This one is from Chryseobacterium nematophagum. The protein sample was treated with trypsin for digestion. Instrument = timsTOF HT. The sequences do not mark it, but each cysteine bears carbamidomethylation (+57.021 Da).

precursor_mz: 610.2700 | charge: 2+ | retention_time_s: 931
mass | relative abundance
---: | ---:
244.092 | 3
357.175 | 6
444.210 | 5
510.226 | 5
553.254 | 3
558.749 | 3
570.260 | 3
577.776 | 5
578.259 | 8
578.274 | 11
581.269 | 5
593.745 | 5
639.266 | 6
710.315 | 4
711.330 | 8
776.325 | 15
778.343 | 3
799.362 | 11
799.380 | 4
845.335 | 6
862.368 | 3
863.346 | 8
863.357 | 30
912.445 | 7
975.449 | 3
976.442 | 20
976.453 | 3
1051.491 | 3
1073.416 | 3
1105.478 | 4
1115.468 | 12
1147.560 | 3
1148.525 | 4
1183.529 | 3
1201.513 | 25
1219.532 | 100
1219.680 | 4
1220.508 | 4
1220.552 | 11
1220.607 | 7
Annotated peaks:
ion	m/z
y4	510.226
y5 +Q[Deamidated]	639.266
y6 +H	776.325
y7 +S	863.357
y8 +L	976.442
y9 +E	1105.478
y9++	553.254
b2 +NE	244.092
b3 +L	357.175
b4 +S	444.210
b5 +H	581.269
b6 +Q[Deamidated]	710.315
b9 +SM[Oxidation]E	1073.416
y7-CH4SO	799.362
y7-H2O	845.335
y8-CH4SO	912.445
p	1219.532
Top candidate: NELSHQ[Deamidated]SM[Oxidation]EK (almost certain, 99%)
Molecular formula: C48H78N14O21S; Bond coverage: 7 of 9; Residues the ladder does not order: S7-E9